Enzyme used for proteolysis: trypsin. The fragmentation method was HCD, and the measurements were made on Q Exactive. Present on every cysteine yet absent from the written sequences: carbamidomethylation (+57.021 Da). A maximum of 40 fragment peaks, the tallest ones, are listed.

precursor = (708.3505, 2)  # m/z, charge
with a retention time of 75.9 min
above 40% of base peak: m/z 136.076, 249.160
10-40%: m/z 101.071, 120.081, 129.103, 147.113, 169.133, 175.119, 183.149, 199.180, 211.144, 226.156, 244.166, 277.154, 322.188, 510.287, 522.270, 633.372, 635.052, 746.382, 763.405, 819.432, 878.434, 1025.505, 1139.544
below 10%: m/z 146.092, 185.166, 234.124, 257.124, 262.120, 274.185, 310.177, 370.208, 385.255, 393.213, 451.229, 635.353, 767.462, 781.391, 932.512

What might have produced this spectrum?
YLNFDQIAEFR
Est. probability: 99%

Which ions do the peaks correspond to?
101.071: imm Q
120.081: imm F
136.076: imm Y
175.119: y1
234.124: internal NF-CO
249.160: a2
262.120: internal NF
277.154: b2
322.188: y2
451.229: y3
522.270: y4
635.353: y5
746.382: y6-NH3
763.405: y6
878.434: y7
1025.505: y8
1139.544: y9